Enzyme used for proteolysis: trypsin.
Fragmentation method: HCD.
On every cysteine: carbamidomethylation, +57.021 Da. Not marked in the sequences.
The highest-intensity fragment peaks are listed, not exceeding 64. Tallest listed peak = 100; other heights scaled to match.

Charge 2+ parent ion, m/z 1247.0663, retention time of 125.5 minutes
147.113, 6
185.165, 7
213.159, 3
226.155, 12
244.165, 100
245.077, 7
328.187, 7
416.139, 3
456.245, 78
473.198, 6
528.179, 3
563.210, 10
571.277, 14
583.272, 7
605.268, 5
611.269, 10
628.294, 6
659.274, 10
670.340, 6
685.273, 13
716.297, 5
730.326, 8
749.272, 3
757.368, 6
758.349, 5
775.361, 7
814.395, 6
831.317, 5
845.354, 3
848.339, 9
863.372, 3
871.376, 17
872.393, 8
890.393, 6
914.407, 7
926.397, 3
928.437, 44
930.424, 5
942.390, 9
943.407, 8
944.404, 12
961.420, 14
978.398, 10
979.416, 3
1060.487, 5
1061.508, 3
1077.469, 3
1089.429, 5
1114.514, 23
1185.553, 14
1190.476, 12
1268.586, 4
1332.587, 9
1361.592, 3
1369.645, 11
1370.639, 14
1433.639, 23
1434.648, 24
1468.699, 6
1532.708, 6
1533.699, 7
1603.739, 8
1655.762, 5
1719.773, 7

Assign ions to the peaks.
147.11 is y1, 244.17 is y2, 456.25 is y4, 571.28 is y5, 670.34 is y6, 757.37 is y7, 814.40 is y8, 928.44 is y10, 1114.51 is y11, 1185.55 is y12, 1332.59 is y13, 1433.64 is y14, 1532.71 is y15, 1603.74 is y16, 213.16 is b2, 328.19 is b3, 628.29 is b6, 775.36 is b7, 890.39 is b8, 961.42 is b9, 1060.49 is b10, 226.16 is y2-H2O, 1268.59 is y13-CH4SO, 1369.65 is y14-CH4SO, 1468.70 is y15-CH4SO, 611.27 is b6-NH3, 943.41 is b9-H2O, 944.40 is b9-NH3, 1361.59 is b13-H2O, 185.17 is a2, 245.08 is int DE, 416.14 is int DEGN, 1370.64 is y14-CH4SO M+1, 1434.65 is y14 M+1, 1533.70 is y15 M+1

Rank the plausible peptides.
1) LVDEGNFDAVTM[Oxidation]AWGGGSVDPDPK (prob. 99%)

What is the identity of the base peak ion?
It is y2 at m/z 244.165: the last 2 residues (PK), charge 1+.

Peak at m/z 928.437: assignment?
You are looking at y10 at m/z 928.437, which corresponds to the last 10 residues (GGGSVDPDPK), charge 1+.

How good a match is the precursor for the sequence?
The m/z calculates to 1247.0656, so the error is +0.6 ppm.

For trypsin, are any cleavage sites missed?
No missed sites.